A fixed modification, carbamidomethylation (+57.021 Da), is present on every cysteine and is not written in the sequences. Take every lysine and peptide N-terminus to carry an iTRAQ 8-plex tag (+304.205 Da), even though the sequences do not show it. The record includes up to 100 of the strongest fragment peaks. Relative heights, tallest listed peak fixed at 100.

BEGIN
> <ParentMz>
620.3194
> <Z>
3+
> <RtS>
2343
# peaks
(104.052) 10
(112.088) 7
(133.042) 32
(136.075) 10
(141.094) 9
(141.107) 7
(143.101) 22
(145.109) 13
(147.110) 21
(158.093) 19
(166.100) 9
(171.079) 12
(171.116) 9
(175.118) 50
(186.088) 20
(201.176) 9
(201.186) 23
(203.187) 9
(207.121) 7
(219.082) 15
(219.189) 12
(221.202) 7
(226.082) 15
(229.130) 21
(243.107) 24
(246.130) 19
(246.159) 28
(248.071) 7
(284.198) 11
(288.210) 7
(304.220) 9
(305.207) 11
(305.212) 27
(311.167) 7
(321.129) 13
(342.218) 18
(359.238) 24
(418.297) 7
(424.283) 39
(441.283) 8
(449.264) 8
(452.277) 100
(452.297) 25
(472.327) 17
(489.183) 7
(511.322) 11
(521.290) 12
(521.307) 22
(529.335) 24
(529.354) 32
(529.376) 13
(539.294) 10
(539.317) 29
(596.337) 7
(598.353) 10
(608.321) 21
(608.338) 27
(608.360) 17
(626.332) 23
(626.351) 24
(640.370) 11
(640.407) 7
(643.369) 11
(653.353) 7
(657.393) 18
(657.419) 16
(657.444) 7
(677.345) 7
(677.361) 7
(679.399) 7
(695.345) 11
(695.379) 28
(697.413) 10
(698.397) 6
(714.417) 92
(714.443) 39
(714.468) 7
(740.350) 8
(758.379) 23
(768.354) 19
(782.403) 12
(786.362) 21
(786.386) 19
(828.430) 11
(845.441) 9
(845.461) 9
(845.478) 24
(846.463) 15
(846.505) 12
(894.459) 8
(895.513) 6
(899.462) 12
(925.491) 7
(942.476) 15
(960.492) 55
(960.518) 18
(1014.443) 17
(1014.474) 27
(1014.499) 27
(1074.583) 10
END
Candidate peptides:
#1 FSSCIDMGQGLLAR, 0.99
Modifications: only the fixed ones; Elemental formula: C72[13C]7H131N22[15N]O24S2; Monoisotopic mass: 1857.9384 Da; Error: -1.1 ppm; Intensity explained: 54%; From protein: Spectrin beta chain (SPTBN2, A0ABI8ASC8); Protein positions: 1987-2000; Organism: Felis catus
Marked peaks: 104.052 is M immonium, 112.088 is R-NH3 immonium, 133.042 is C(cam) immonium, 158.093 is y1-NH3+, 175.118 is y1+, 186.088 is internal GQ, 229.130 is y2-NH3+, 243.107 is internal GQG, 246.159 is y2+, 248.071 is internal SC, 284.198 is internal GLL, 305.212 is whole tag, 342.218 is y3-NH3+, 359.238 is y3+, 424.283 is a1+, 452.277 is b1+, 472.327 is y4+, 511.322 is a2+, 521.307 is b2-H2O+, 529.354 is y5+, 539.317 is b2+, 598.353 is a3+, 608.338 is b3-H2O+, 626.351 is b3+, 640.370 is y6-NH3+, 657.393 is y6+, 695.345 is y13-H2O++, 697.413 is y7-NH3+, 714.417 is y7+, 758.379 is a4+, 768.354 is b4-H2O+, 786.386 is b4+, 828.430 is y8-NH3+, 845.461 is y8+, 899.462 is b5+, 942.476 is y9-H2O+, 960.492 is y9+, 1014.474 is b6+

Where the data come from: The sample is from Felis catus. The digestion used trypsin. Instrument: TripleTOF 5600.